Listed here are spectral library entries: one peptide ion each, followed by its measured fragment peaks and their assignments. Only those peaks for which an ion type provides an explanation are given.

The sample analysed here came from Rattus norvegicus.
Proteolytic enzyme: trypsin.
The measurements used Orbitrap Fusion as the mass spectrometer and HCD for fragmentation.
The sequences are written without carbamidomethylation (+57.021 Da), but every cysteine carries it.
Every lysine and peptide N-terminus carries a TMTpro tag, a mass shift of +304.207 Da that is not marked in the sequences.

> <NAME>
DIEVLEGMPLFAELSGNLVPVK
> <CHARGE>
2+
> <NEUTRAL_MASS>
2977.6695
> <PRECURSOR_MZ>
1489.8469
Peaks
647.440 | 1.00 y3
451.320 | 0.36 y1
662.367 | 0.35 b3
761.436 | 0.30 b4
1060.583 | 0.25 b7
420.241 | 0.24 b1
874.520 | 0.21 b5
1191.623 | 0.19 b8
1003.560 | 0.13 b6
746.509 | 0.09 y4
533.326 | 0.08 b2
558.291 | 0.08 int. PLFAE
305.214 | 0.07 tag ion
733.440 | 0.07 a4
183.149 | 0.05 int. PL-CO
211.144 | 0.05 int. PL
634.372 | 0.04 a3
300.155 | 0.04 int. LEG
1164.627 | 0.04 a8 isotope
358.212 | 0.04 int. PLF
429.249 | 0.04 int. PLFA
1163.627 | 0.04 a8
550.387 | 0.03 y2
END
Chance of being right: 99%

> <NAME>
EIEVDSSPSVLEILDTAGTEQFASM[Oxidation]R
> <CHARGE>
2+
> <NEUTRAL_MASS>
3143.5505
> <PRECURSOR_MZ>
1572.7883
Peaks
434.257 | 1.00 b1
676.383 | 0.90 b3
890.478 | 0.59 b5
547.341 | 0.43 b2
775.451 | 0.34 b4
1150.548 | 0.31 y11-CH4SO
977.510 | 0.26 b6
1046.531 | 0.21 b7-H2O
1064.542 | 0.20 b7
406.262 | 0.19 a1
691.351 | 0.14 y6-CH4SO
519.346 | 0.14 a2
648.388 | 0.12 a3
305.214 | 0.12 tag ion
175.119 | 0.12 y1
978.463 | 0.11 y9-CH4SO
1036.548 | 0.10 a7
1049.501 | 0.09 y10-CH4SO
747.456 | 0.08 a4
959.499 | 0.08 b6-H2O
563.293 | 0.08 y5-CH4SO
1265.576 | 0.07 y12-CH4SO
1214.548 | 0.07 y11
1491.743 | 0.07 y14-CH4SO
345.188 | 0.07 y3-CH4SO
416.225 | 0.06 y4-CH4SO
480.223 | 0.05 y4
1378.655 | 0.05 y13-CH4SO
409.187 | 0.04 y3
243.134 | 0.04 int. IE
526.286 | 0.04 int. PSVLE
322.154 | 0.04 y2
258.156 | 0.04 y2-CH4SO
639.370 | 0.03 int. PSVLEI
820.393 | 0.03 y7-CH4SO
1347.692 | 0.03 b10
755.349 | 0.03 y6
627.290 | 0.03 y5
END
Chance of being right: 99%

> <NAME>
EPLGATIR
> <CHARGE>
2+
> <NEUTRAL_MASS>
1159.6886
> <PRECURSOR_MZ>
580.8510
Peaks
727.445 | 1.00 y7
175.119 | 0.68 y1
434.257 | 0.68 b1
701.415 | 0.18 b4
406.262 | 0.17 a1
772.452 | 0.17 b5
873.499 | 0.16 b6
710.419 | 0.15 y7-NH3
339.202 | 0.15 int. PLGA
305.214 | 0.14 tag ion
644.394 | 0.13 b3
268.165 | 0.11 int. PLG
271.176 | 0.11 y2-NH3
440.250 | 0.11 int. PLGAT
187.144 | 0.10 int. TI-CO
517.309 | 0.09 y5
288.203 | 0.09 y2
855.489 | 0.08 b6-H2O
183.149 | 0.08 int. PL-CO
158.092 | 0.08 y1-NH3
372.224 | 0.07 y3-NH3
531.309 | 0.05 b2
215.139 | 0.05 int. TI
211.144 | 0.05 int. PL
460.288 | 0.05 y4
571.846 | 0.05 precursor-H2O 2+
212.103 | 0.05 int. GAT-H2O
709.434 | 0.05 y7-H2O
389.251 | 0.04 y3
553.333 | 0.04 int. PLGATI
230.113 | 0.04 int. GAT
END
Chance of being right: 99%

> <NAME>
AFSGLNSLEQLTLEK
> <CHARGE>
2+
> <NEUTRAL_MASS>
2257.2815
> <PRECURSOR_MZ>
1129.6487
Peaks
376.252 | 1.00 b1
451.320 | 0.93 y1
580.363 | 0.51 y2
305.214 | 0.47 tag ion
523.320 | 0.41 b2
794.494 | 0.39 y4
667.373 | 0.34 b4
348.257 | 0.34 a1
693.447 | 0.33 y3
780.458 | 0.30 b5
894.501 | 0.29 b6
610.352 | 0.27 b3
981.533 | 0.23 b7
1224.663 | 0.22 b9 isotope
1352.721 | 0.20 b10 isotope
1223.659 | 0.17 b9
907.579 | 0.17 y5
752.463 | 0.16 a5
1095.619 | 0.13 b8 isotope
1351.717 | 0.13 b10
495.325 | 0.12 a2
1094.617 | 0.11 b8
1036.640 | 0.10 y6 isotope
1165.683 | 0.10 y7 isotope
963.522 | 0.09 b7-H2O
1465.807 | 0.09 b11 isotope
1035.637 | 0.09 y6
1164.678 | 0.08 y7
1121.145 | 0.08 precursor-NH3 2+
562.352 | 0.07 y2-H2O
1076.606 | 0.07 b8-H2O
1566.851 | 0.06 b12 isotope
1365.797 | 0.06 y9 isotope
582.357 | 0.06 a3
953.537 | 0.05 a7
1464.800 | 0.05 b11
1066.622 | 0.05 a8
315.166 | 0.05 int. LNS
258.109 | 0.05 int. EQ
1364.794 | 0.04 y9
866.505 | 0.04 a6
1277.764 | 0.04 y8
1565.849 | 0.03 b12
372.188 | 0.03 int. SGLN
END
Chance of being right: 99%